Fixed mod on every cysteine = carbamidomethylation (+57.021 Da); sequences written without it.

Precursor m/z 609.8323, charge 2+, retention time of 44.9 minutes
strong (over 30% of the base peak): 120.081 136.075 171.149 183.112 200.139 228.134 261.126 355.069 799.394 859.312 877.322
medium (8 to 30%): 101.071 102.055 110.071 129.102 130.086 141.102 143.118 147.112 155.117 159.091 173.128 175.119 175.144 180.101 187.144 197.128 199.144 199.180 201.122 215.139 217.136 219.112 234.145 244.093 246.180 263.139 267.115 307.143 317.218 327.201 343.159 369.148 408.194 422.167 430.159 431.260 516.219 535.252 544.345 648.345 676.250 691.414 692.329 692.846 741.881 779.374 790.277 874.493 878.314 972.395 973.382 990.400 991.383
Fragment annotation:
y1 147.11
y2 307.14
y3 422.17
y4 535.25
y6 779.37
b2 199.14
b3 327.20
y1-H2O 129.10
y1-NH3 130.09
a2 171.15
imm. Q 101.07
Peptide: VVQLMLLDCK
Confidence in the match: 0.90
Mods: only the fixed ones
Elemental formula: C53H95N13O15S2
Calculated mass: 1217.6512 Da
Matched intensity: 15%
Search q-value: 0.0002
Residues whose order the peaks leave open: M5-L6

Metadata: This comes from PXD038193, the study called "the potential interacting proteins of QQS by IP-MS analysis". The material is from Arabidopsis thaliana. Sample details: material: anthers; time: flower stage 12-15; genotype: QQS overexpression (35S:QQS-Flag); extract: anti-FLAG immunoprecipitation. Enzyme: trypsin. MS instrument: LTQ | fragmentation: HCD.